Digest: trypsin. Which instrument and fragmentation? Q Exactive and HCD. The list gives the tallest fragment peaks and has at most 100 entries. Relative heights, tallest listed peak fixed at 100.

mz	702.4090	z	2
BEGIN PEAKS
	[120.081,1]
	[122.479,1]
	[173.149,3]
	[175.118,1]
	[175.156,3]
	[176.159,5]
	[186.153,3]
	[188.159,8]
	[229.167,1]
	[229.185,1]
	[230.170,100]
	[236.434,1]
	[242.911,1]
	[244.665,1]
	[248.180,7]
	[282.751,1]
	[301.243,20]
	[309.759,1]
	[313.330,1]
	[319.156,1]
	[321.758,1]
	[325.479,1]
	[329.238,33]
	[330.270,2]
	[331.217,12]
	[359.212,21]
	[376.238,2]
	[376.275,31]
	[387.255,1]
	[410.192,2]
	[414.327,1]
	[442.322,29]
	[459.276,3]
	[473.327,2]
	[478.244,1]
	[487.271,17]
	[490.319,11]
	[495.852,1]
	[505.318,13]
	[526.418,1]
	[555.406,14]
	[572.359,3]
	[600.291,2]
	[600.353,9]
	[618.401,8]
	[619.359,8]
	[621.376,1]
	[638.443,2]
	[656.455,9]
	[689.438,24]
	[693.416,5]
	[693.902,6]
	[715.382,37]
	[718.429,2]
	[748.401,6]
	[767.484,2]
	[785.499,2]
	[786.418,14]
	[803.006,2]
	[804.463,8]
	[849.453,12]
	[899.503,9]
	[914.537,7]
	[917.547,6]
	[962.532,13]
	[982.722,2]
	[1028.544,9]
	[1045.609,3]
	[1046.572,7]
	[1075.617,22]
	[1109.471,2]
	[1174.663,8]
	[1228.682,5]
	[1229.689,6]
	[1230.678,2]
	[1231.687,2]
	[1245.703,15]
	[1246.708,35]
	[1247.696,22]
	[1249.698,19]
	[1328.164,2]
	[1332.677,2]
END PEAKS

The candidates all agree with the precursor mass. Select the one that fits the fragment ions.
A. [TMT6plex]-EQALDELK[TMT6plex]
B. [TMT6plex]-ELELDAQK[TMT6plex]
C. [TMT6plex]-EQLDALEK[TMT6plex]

C ([TMT6plex]-EQLDALEK[TMT6plex]). How many b and y ions does each candidate match? 9 for A, 4 for B and 15 for C.

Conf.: 99%
Peaks accounted for:
m/z 230.170: cleaved tag
m/z 331.217: a1
m/z 359.212: b1
m/z 376.275: y1
m/z 459.276: y6^2+
m/z 487.271: b2
m/z 505.318: y2
m/z 572.359: a3
m/z 600.353: b3
m/z 618.401: y3
m/z 689.438: y4
m/z 693.902: precursor-NH3^2+
m/z 715.382: b4
m/z 786.418: b5
m/z 804.463: y5
m/z 899.503: b6
m/z 917.547: y6
m/z 1028.544: b7
m/z 1045.609: y7
Apparently also in the isolation window: [TMT6plex]-VLLTEENK[TMT6plex]/2 at m/z 702.43, with b2 442.322, y2 490.319, b3 555.406, y3 619.359, b4 656.455, y4 748.401, b5 785.499, y5 849.453, b6 914.537, y6 962.532, y7 1075.617